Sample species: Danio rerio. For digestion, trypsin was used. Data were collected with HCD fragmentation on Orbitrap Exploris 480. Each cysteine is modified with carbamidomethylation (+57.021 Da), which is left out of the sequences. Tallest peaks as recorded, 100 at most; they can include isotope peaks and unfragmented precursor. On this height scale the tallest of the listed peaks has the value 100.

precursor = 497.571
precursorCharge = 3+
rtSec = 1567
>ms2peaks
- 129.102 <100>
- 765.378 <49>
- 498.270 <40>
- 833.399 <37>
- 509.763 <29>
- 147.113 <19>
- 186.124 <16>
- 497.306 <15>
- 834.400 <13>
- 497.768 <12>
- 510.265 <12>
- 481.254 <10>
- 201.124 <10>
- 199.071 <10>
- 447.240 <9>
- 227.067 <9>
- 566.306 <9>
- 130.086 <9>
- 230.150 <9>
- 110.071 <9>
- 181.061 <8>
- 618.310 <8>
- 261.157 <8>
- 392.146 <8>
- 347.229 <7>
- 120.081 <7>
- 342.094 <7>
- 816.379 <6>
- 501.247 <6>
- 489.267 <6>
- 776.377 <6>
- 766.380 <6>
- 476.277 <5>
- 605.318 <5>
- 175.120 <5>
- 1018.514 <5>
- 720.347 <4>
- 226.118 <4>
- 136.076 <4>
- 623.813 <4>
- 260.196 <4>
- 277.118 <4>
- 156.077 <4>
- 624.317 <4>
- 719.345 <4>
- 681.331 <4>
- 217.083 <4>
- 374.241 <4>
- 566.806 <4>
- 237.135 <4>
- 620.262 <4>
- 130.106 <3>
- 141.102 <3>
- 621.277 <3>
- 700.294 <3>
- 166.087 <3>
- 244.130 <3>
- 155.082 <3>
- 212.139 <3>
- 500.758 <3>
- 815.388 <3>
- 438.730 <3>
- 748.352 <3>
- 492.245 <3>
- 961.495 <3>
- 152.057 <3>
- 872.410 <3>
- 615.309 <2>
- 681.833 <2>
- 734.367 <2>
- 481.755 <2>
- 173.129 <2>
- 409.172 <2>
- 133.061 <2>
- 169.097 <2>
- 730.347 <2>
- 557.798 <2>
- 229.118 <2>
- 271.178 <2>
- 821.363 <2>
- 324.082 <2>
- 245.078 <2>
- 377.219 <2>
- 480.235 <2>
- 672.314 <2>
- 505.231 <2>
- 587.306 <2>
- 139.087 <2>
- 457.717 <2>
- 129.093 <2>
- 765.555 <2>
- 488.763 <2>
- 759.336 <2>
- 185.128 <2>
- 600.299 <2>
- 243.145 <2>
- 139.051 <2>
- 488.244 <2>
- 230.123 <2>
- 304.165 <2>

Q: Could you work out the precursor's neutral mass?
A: With 1.00728 as the proton mass, (m/z − 1.00728) × 3 = 1489.691 Da.

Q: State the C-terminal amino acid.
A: Lysine (K)

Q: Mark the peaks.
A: 147.113 (y1 +K); 260.196 (y2 +L); 347.229 (y3 +S); 476.277 (y4 +E); 605.318 (y5 +E); 719.345 (y6 +N); 776.377 (y7 +G); 833.399 (y8 +G); 961.495 (y9 +K); 481.254 (y9²⁺); 1018.514 (y10 +G); 509.763 (y10²⁺); 566.306 (y11²⁺ +L); 623.813 (y12²⁺ +D); 681.331 (y13²⁺ +D); 245.078 (b2 +ED); 129.102 (y1-H2O); 130.086 (y1-NH3); 587.306 (y5-H2O); 815.388 (y8-H2O); 816.379 (y8-NH3); 500.758 (y10-H2O²⁺); 501.247 (y10-NH3²⁺); 557.798 (y11-NH3²⁺); 615.309 (y12-NH3²⁺); 672.314 (y13-H2O²⁺); 227.067 (b2-H2O); 342.094 (b3-H2O); 217.083 (a2); 243.145 (internal GKG); 130.106 (y1-H2O M+1); 481.755 (y9²⁺ M+1); 510.265 (y10²⁺ M+1); 566.806 (y11²⁺ M+1); 624.317 (y12²⁺ M+1); 681.833 (y13²⁺ M+1); 834.400 (y8 M+1)

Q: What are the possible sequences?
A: EDDLGKGGNEESLK, probability 99%
Looks chimeric with: TKFEDLNK (2+), giving 230.150 (b2); 261.157 (y2); 374.241 (y3); 377.219 (b3); 489.267 (y4); 618.310 (y5); 765.378 (y6)